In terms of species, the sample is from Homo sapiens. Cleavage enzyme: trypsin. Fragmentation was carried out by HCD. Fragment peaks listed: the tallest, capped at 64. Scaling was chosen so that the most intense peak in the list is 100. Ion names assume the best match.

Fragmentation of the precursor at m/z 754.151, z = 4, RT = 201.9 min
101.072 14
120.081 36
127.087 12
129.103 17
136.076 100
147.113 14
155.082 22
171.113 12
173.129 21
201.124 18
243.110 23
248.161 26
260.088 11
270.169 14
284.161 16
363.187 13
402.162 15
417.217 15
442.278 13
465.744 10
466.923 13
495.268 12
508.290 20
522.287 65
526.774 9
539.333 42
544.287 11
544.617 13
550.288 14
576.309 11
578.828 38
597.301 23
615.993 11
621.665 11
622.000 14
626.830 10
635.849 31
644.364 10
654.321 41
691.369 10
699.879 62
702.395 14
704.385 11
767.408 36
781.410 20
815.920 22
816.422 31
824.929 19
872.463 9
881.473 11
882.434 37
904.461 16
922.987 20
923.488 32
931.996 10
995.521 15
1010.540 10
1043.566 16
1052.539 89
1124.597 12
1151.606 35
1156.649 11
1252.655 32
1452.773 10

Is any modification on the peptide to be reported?
None.

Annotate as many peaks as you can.
y1 (147.11), y2 (248.16), y3 (363.19), y5 (597.30), y6 (654.32), y7 (767.41), y8 (882.43), y9 (995.52), y10 (1052.54), y10²⁺ (526.77), y11 (1151.61), y11²⁺ (576.31), y12 (1252.66), y12²⁺ (626.83), y14 (1452.77), b2 (155.08), b5 (495.27), b9²⁺ (417.22), b10²⁺ (465.74), b11 (1043.57), b11²⁺ (522.29), b12 (1156.65), b12²⁺ (578.83), b13²⁺ (635.85), b14²⁺ (699.88), b15²⁺ (781.41), b16²⁺ (824.93), b17²⁺ (881.47), b18²⁺ (932.00), y1-H2O (129.10), b14-NH3²⁺ (691.37), b16-H2O²⁺ (815.92), b16-NH3²⁺ (816.42), b18-H2O²⁺ (922.99), b18-NH3²⁺ (923.49), a2 (127.09), internal-GL (171.11), internal-SL-CO (173.13), internal-SL (201.12), internal-NQ (243.11), imm. Q (101.07), imm. Y (136.08)

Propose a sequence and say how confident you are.
PGPSRPGPSPLINQYSLTVGLDLGPHDTK
Probability: 0.99

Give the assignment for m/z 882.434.
The annotation at m/z 882.434 is y8, which stands for the last 8 residues (DLGPHDTK), charge 1+.

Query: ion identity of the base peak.
m/z 136.076 represents imm. Y, namely the immonium ion of tyrosine.

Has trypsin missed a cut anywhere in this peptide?
None were missed.

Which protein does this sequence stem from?
Golgi-specific brefeldin A-resistance guanine nucleotide exchange factor 1 (GBF1, Q92538), residues 1360 to 1388.